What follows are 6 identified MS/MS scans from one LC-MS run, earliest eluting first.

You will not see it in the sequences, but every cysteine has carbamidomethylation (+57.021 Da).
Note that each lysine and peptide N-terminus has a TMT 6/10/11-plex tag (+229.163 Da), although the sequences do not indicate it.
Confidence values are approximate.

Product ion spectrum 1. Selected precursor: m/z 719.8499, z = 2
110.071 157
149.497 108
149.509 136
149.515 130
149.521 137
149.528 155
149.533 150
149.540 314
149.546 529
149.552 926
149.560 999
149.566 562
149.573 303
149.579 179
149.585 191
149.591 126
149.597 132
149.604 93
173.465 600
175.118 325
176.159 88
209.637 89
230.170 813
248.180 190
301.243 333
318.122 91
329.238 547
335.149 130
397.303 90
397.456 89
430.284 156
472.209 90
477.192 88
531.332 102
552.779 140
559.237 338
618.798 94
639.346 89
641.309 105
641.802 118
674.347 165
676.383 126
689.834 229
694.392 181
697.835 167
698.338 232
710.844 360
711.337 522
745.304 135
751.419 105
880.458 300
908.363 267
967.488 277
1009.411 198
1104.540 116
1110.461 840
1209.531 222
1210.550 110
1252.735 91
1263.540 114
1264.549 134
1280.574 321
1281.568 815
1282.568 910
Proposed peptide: VTTYGESHCR
Match probability: 99%
Other possibilities: none
Peak identities:
110.071: imm H
175.118: y1
230.170: whole tag
301.243: a1
318.122: y2-NH3
329.238: b1
335.149: y2
430.284: b2
472.209: y3
531.332: b3
552.779: b8²⁺
559.237: y4
676.383: b4-H2O
694.392: b4
710.844: parent-H2O²⁺
711.337: parent-NH3²⁺
745.304: y6
751.419: b5
880.458: b6
908.363: y7
967.488: b7
1009.411: y8
1104.540: b8
1110.461: y9

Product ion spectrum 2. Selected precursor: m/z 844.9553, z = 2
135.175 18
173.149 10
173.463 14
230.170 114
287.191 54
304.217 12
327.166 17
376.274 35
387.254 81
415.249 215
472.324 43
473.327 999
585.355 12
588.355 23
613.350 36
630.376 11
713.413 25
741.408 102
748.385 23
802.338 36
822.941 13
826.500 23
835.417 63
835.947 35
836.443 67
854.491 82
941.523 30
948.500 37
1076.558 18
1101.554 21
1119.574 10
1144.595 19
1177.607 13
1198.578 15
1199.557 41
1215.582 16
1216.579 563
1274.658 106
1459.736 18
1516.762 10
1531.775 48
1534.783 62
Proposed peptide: GQPTQLSCDPK
Match probability: 99%
Other possibilities: none
Peak identities:
230.170: whole tag
287.191: b1
327.166: internal QPT
376.274: y1
387.254: a2
415.249: b2
473.327: y2
585.355: a4
588.355: y3
613.350: b4
713.413: a5
741.408: b5
748.385: y4
826.500: a6
835.417: y5
835.947: parent-H2O²⁺
836.443: parent-NH3²⁺
854.491: b6
941.523: b7
948.500: y6
1076.558: y7
1101.554: b8
1177.607: y8
1198.578: b9-H2O
1199.557: b9-NH3
1216.579: b9
1274.658: y9

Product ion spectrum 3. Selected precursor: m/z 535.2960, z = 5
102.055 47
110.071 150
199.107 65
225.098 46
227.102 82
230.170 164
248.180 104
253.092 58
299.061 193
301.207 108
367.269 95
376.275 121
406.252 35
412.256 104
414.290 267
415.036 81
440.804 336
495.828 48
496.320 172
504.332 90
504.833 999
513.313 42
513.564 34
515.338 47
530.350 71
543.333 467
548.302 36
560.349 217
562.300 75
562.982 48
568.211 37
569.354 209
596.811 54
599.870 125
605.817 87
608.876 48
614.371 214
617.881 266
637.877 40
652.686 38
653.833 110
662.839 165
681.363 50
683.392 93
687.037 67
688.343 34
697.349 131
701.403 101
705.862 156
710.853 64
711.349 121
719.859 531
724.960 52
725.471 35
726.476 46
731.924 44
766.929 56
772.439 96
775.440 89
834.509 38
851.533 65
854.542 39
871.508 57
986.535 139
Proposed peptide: ALEASAVDHSNNPEQFKK
Match probability: 99%
Other possibilities: none
Peak identities:
102.055: imm E
110.071: imm H
199.107: internal PE-CO
225.098: internal HS
227.102: internal PE
230.170: whole tag
253.092: internal DH
301.207: b1
367.269: y2²⁺
376.275: y1
412.256: y6³⁺
414.290: b2
440.804: y3²⁺
496.320: y4-NH3²⁺
504.833: y4²⁺
515.338: a3
543.333: b3
560.349: y5-H2O²⁺
562.300: b9²⁺
562.982: y10³⁺
569.354: y5²⁺
596.811: b10-H2O²⁺
605.817: b10²⁺
608.876: y6-H2O²⁺
614.371: b4
617.881: y6²⁺
653.833: b11-H2O²⁺
662.839: b11²⁺
683.392: b5-H2O
687.037: y14³⁺
701.403: b5
710.853: b12-H2O²⁺
711.349: b12-NH3²⁺
719.859: b12²⁺
731.924: y8²⁺
766.929: y9-NH3²⁺
772.439: b6
775.440: y9²⁺
871.508: b7
986.535: b8

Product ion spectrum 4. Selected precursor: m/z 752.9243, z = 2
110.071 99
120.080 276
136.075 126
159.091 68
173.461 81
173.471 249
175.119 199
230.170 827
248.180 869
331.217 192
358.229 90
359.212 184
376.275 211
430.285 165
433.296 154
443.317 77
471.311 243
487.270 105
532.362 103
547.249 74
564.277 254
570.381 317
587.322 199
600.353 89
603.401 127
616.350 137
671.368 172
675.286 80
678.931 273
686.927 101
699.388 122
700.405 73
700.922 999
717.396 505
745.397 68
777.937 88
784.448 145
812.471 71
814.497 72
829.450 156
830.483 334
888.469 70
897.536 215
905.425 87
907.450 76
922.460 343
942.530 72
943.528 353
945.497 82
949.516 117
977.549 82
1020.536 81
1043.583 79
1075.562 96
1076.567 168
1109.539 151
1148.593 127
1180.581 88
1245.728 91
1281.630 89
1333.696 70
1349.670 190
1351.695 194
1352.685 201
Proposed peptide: TVPNMDIEK
Match probability: 90%
Other possibilities: none
Peak identities:
230.170: whole tag
331.217: b1
376.275: y1
430.285: b2
1075.562: y7

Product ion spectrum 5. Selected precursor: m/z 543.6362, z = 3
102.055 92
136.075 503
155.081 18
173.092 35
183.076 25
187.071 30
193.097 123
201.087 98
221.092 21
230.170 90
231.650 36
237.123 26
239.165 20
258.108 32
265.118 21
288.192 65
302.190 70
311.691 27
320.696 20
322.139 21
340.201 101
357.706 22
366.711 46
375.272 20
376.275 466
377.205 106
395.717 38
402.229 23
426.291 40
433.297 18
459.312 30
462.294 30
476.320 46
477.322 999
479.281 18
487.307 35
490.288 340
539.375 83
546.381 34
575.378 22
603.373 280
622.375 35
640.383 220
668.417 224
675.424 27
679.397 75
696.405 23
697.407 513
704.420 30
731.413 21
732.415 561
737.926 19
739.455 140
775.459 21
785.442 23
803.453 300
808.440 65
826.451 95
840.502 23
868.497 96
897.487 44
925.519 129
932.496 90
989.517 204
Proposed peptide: M(ox)LLEAEGYTK
Match probability: 99%
Other possibilities: none
Peak identities:
102.055: imm E
136.075: imm Y
173.092: internal EA-CO
183.076: internal EA-H2O
187.071: internal EG
193.097: internal GY-CO
201.087: internal EA
221.092: internal GY
230.170: whole tag
237.123: internal YT-CO
239.165: y2²⁺
258.108: internal AEG
265.118: internal YT
311.691: y3-H2O²⁺
320.696: y3²⁺
322.139: internal GYT
340.201: y4-H2O²⁺
376.275: y1
377.205: b1
426.291: b2-CH4SO
459.312: y2-H2O
462.294: a2
477.322: y2
490.288: b2
539.375: b3-CH4SO
575.378: a3
603.373: b3
622.375: y3-H2O
640.383: y3
668.417: b4-CH4SO
679.397: y4-H2O
697.407: y4
704.420: a4
732.415: b4
739.455: b5-CH4SO
775.459: a5
785.442: b5-H2O
803.453: b5
808.440: y5-H2O
826.451: y5
868.497: b6-CH4SO
897.487: y6
925.519: b7-CH4SO
932.496: b6
989.517: b7

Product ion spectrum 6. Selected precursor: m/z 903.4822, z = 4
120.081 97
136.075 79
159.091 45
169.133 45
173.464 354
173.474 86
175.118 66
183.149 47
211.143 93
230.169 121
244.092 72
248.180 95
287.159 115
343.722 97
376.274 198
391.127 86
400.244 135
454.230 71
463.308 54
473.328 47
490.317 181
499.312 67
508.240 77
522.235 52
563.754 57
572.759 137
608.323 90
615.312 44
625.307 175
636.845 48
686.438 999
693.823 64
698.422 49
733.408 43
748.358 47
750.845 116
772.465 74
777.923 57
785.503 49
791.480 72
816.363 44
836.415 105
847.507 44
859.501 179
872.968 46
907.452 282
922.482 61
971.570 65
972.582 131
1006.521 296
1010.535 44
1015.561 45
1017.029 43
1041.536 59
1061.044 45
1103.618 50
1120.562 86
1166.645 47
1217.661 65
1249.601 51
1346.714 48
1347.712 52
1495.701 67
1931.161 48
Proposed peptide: QYSPMAVNEM(ox)VPLIFAGVNGYLDAVPVNK
Match probability: 90%
Other possibilities: none
Peak identities:
120.081: imm F
136.075: imm Y
183.149: internal PL-CO
211.143: internal PL
230.169: whole tag
244.092: internal NE
343.722: y4²⁺
376.274: y1
391.127: internal NEM(ox)
490.317: y2
608.323: b3
686.438: y4
785.503: y5
836.415: b5
907.452: b6
971.570: y7
1006.521: b7
1120.562: b8
1249.601: b9
1495.701: b11

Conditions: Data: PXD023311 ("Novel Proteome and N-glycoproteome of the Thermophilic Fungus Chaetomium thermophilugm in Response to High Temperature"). Organism(s): Thermochaetoides thermophila. Recorded for this sample: strain: CGMCC 3.17990; material: mycelium; medium: CCM medium; time: 3 days growth; temperature: 30, 50 and 55 °C mixed in one TMT set; fraction: 17. Protease for the digest: trypsin. Acquisition details: instrument Q Exactive Plus, fragmentation HCD.